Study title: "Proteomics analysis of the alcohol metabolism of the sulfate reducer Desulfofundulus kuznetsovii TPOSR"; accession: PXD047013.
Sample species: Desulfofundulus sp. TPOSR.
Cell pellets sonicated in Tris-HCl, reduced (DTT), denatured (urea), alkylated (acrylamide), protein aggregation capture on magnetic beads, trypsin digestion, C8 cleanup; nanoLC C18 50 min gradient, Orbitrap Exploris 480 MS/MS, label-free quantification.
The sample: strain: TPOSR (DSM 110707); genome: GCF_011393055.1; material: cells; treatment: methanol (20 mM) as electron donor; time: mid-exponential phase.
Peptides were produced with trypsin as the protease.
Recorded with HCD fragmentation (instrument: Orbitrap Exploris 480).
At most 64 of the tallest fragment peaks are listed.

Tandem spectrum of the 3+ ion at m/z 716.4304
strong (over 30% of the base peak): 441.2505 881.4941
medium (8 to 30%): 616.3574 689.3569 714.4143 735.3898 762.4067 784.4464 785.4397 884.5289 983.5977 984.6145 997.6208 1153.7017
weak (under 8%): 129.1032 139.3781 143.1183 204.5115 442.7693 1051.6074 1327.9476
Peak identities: 616.3574: y5 | 784.4464: y7 +PA | 881.4941: y8 +P | 441.2505: y8^2 | 1051.6074: y10 +GL | 884.5289: b8 | 442.7693: b8^2 | 983.5977: b9 +V | 1153.7017: b11 +IG | 129.1032: a2
Suggested sequence: VGLPKFLEVIGLPPAPQMIK
Est. probability: 90%
Mods: none
Elemental formula: C103H171N23O24S
Calculated monoisotopic mass: 2146.2588 Da
Precursor mass error: +4.9 ppm
Bonds covered: 7 of 19
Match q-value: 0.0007
Protein: Dissimilatory sulfite reductase alpha subunit (SAMN02745219_00872, A0A1M6D9M2)